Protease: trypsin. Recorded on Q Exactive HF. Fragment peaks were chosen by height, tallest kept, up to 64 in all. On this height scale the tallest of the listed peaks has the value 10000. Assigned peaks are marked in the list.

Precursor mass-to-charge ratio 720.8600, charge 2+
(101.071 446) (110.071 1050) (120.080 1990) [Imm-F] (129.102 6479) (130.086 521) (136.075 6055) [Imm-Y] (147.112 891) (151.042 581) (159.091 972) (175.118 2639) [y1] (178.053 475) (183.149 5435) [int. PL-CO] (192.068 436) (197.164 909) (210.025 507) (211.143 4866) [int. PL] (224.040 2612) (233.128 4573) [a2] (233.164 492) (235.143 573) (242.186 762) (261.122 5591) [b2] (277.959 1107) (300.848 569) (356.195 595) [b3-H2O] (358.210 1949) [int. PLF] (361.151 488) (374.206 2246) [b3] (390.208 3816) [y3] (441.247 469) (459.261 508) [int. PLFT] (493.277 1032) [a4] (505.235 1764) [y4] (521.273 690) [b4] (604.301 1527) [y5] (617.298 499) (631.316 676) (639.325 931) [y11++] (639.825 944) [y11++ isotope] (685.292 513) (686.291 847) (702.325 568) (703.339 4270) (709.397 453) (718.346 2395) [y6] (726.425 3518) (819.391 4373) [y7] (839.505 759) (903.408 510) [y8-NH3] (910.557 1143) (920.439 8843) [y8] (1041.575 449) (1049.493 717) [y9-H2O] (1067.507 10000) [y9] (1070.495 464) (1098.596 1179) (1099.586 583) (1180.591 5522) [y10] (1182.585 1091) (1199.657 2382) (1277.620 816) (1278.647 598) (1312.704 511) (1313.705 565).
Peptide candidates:
  YPLFTTNVDNTR 99%
Molecular formula: C64H97N17O21 | Theoretical neutral mass: 1439.7045 Da | Mass error: +0.7 ppm